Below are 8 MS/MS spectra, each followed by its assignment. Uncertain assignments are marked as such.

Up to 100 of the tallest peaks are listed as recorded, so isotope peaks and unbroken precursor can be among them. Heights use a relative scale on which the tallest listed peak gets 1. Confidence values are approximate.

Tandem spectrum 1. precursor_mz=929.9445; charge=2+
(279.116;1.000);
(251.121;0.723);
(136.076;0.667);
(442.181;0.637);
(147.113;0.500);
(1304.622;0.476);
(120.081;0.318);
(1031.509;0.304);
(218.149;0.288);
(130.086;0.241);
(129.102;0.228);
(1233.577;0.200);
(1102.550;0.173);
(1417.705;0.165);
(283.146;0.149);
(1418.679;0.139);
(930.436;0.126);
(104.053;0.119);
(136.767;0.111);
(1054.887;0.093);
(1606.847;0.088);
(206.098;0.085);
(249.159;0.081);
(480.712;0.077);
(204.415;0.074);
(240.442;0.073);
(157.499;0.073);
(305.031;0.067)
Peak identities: no assignments
Shortlist: none found

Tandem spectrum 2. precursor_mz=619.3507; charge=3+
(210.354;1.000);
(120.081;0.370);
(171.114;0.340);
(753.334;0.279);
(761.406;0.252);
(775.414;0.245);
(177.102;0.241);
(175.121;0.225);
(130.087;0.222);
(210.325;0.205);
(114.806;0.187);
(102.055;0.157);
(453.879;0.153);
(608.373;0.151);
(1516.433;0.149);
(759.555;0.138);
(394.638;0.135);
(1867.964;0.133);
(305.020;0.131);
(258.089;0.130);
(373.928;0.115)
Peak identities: no assignments
Shortlist: no peptide assigned

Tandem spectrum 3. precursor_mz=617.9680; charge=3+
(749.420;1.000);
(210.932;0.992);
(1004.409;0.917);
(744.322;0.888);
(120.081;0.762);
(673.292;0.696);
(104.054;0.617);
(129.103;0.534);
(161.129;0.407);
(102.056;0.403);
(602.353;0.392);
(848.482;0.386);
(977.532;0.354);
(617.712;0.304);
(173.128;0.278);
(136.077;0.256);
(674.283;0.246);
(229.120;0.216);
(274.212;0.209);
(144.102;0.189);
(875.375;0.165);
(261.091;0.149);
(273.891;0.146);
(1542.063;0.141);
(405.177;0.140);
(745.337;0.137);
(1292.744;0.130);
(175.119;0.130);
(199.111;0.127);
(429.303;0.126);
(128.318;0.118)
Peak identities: no assignments
Shortlist: no confident match

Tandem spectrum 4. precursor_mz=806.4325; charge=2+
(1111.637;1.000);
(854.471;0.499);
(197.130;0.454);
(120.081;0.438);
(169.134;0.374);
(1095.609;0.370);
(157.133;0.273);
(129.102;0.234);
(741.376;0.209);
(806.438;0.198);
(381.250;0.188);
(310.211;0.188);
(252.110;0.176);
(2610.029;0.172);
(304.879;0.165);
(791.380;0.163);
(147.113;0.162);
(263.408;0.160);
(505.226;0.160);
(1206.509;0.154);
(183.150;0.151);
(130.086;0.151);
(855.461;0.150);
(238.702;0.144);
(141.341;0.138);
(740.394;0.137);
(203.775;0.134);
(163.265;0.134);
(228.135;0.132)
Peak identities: no assignments
Shortlist: no peptide assigned

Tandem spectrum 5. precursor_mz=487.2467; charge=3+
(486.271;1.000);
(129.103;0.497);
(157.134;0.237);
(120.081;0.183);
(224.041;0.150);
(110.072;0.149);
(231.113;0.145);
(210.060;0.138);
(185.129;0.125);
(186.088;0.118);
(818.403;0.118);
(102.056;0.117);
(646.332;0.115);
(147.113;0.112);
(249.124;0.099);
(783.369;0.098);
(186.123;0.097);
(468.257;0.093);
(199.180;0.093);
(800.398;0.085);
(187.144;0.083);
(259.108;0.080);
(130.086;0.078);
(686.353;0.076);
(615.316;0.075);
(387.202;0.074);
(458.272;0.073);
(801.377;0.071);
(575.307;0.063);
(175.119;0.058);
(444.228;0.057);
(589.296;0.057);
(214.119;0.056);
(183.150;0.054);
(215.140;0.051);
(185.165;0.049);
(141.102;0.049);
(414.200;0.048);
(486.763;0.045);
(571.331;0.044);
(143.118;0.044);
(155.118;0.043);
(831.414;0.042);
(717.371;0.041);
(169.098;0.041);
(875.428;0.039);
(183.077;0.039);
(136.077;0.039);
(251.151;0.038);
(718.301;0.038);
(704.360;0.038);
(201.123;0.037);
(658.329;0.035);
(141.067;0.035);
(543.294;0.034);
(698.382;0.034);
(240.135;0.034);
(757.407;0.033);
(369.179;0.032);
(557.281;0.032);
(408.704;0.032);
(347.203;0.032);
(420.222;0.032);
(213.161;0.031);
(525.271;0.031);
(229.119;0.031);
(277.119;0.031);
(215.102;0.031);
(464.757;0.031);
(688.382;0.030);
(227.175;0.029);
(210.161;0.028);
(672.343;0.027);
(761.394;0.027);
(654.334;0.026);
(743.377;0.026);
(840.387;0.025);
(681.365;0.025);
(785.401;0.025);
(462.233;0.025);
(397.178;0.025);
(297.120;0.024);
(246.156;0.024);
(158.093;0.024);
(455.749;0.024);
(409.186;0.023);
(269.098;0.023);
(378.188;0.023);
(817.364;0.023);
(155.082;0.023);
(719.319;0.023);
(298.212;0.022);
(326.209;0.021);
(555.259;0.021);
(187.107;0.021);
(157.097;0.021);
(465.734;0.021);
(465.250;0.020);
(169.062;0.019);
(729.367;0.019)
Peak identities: no assignments
Shortlist: no reliable match

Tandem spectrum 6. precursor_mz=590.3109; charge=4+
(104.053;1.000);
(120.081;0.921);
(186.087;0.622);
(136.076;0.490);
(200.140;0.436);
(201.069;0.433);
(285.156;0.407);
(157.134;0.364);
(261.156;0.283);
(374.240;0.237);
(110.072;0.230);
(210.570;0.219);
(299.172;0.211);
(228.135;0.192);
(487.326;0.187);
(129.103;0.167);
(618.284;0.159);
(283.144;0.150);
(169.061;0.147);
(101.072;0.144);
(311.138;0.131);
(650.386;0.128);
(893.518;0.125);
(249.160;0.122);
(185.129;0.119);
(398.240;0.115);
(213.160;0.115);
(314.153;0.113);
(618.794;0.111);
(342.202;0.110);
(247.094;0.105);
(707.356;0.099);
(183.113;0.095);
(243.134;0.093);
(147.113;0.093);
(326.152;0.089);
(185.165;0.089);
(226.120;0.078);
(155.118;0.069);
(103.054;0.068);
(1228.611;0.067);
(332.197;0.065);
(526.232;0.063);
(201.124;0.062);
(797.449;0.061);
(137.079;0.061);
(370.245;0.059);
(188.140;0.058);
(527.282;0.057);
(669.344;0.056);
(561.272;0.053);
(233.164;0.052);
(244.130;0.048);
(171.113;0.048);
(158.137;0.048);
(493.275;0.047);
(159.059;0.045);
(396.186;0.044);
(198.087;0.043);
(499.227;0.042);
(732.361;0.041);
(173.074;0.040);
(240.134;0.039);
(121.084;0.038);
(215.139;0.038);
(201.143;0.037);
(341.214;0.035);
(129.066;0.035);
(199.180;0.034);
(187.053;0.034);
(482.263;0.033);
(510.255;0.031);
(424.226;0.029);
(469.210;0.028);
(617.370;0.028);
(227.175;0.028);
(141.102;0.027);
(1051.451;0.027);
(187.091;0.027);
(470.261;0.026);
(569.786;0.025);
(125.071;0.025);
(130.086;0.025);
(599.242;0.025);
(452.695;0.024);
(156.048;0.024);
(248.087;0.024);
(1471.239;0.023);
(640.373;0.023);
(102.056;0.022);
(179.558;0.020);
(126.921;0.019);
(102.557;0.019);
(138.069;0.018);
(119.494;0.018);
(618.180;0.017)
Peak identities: y1 +K 147.113, y2 +N 261.156, y3 +L 374.240, y4 +L 487.326, y5 +Y 650.386, y6 +F 797.449, b2 +AI 185.129, b3 +F 332.197, b6^2 +LTH 342.202, b10^2 561.272, y1-18 129.103, y1-17 130.086, y2-17 244.130, a2 157.134, int. IGG 228.135, int. NIG 285.156, int. FYL 424.226, imm E 102.056, imm H 110.072, imm F 120.081, imm Y 136.076, imm F isotope 121.084, imm Y isotope 137.079, a2 isotope 158.137
Shortlist:
1) AIFLTHGHDENIGGVFYLLNK | firm, 99%
Modified residues: none; Calculated mass: 2357.2168 Da; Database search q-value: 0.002; Taxon: Bacillus subtilis

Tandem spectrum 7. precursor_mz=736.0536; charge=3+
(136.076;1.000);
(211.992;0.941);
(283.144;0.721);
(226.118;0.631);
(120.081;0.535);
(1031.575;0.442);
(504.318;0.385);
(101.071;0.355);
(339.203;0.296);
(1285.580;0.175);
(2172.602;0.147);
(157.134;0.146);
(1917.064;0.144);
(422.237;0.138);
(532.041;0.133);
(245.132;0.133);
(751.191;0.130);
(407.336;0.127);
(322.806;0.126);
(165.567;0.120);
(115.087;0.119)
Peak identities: no assignments
Shortlist: no confident match

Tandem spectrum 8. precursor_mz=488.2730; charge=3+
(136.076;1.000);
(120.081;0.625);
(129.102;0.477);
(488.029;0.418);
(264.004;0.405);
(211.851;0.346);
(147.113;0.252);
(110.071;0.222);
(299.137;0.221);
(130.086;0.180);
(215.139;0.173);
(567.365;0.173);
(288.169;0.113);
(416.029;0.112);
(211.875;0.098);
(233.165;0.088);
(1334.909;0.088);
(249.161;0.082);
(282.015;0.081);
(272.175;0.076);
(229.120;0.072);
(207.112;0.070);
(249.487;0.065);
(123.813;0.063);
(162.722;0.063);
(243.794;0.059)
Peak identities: no assignments
Shortlist: no confident match

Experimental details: Sample source (organism): Bacillus subtilis subsp. subtilis str. 168. The digestion used trypsin. Run on Q Exactive.